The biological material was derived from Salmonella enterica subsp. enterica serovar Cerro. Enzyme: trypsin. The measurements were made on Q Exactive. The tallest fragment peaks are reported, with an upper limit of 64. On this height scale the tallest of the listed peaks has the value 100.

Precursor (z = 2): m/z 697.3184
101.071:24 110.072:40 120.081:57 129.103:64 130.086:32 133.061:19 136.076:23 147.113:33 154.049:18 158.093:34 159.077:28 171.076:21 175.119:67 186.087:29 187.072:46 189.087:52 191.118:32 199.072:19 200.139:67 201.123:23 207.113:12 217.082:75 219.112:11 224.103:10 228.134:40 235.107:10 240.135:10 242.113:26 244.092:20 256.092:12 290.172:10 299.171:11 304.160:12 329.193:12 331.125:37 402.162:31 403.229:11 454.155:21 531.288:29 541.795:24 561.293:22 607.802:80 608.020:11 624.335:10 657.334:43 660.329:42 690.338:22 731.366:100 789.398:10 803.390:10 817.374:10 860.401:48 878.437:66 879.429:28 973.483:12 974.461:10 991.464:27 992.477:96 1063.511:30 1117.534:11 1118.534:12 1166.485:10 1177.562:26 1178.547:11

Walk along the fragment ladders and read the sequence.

The precursor ion (m/z 697.3184, charge 2+) has a neutral mass of 1392.622 Da.

y ladder as read from the C-terminus, with water plus a proton (19.018) as the base:
y1 175.119: +156.101 = R
y2 304.160: +129.041 = E
y3 403.229: +99.069 = V
y4 531.288: +128.059 = Q
y5 660.329: +129.041 = E
y6 731.366: +71.037 = A
y7 878.437: +147.071 = F
y8 992.477: +114.040 = N
y9 1063.511: +71.034 = A
y10 1177.562: +114.051 = N
Delta mass, final y ion to intact peptide (MH+): 216.07 = perhaps D + T, or E + S (order unknown)

b series, read from the N-terminus, beginning at a proton (1.007):
b2 217.082: +216.075 = perhaps C + L/I, or D + T, or E + S (order unknown)
b3 331.125: +114.043 = N
b4 402.162: +71.037 = A

What the steps support is <216.075>NANFAEQVER; they leave the rest open.

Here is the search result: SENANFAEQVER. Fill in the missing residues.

216.075 = SE (calculated 216.075)
The whole peptide comes to 1392.627 Da, against 1392.622 measured.

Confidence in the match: 0.99
Peak assignments: 101.071 [imm Q]; 120.081 [imm F]; 158.093 [y1-NH3]; 175.119 [y1]; 186.087 [internal-NA]; 189.087 [a2]; 191.118 [internal-FA-CO]; 199.072 [b2-H2O]; 200.139 [internal-QV-CO]; 217.082 [b2]; 219.112 [internal-FA]; 228.134 [internal-QV]; 244.092 [internal-EN]; 304.160 [y2]; 331.125 [b3]; 402.162 [b4]; 403.229 [y3]; 531.288 [y4]; 660.329 [y5]; 731.366 [y6]; 878.437 [y7]; 974.461 [y8-H2O]; 992.477 [y8]; 1063.511 [y9]; 1177.562 [y10]